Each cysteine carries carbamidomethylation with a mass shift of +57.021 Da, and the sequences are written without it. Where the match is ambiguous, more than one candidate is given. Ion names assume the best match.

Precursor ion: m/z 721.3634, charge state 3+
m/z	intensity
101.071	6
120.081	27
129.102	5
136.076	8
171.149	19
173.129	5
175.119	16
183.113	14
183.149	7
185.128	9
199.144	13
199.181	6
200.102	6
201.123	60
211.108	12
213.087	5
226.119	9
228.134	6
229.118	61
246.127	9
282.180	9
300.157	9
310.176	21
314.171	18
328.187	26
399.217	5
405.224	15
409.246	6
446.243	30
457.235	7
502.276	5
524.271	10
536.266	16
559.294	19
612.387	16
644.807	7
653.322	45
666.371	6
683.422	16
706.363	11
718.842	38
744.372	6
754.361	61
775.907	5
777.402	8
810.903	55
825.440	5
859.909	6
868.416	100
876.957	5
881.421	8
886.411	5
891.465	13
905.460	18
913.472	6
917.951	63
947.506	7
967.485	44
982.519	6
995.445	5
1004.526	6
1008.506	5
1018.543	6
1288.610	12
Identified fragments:
120.081,imm. F
171.149,internal-VV-CO
175.119,y(1)+
185.128,internal-LA
199.144,internal-VV
201.123,a(2)+
211.108,b(2)-H2O+
228.134,internal-NL
229.118,b(2)+
300.157,internal-DLA
310.176,b(3)-H2O+
314.171,internal-VVD
328.187,b(3)+
409.246,b(4)-H2O+
446.243,y(7)++
524.271,b(5)-H2O+
644.807,y(11)-NH3++
653.322,y(11)++
718.842,y(12)++
754.361,y(13)++
810.903,y(14)++
859.909,y(15)-NH3++
868.416,y(15)++
917.951,y(16)++
967.485,y(17)++
1008.506,y(18)-NH3++
1288.610,y(11)-NH3+
Likeliest peptide: EVVVDLAMPMADGREFNLR (firm)
Modifications: none
Calculated mass: 2161.0660 Da
Bond coverage: 9 of 18
Protein match: Prostacyclin synthase (PTGIS, Q16647)
Order taken from the database: E1-V2, P9-D12, G13-L18

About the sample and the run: The material is from Homo sapiens. Sample conditions: material: prostate tissue, FFPE radical prostatectomy; extract: whole cell protein extract, FASP digest; method: super-SILAC spike-in, SAX fractionation, Q Exactive. Proteins were subjected to digestion with trypsin. Fragmentation method: HCD.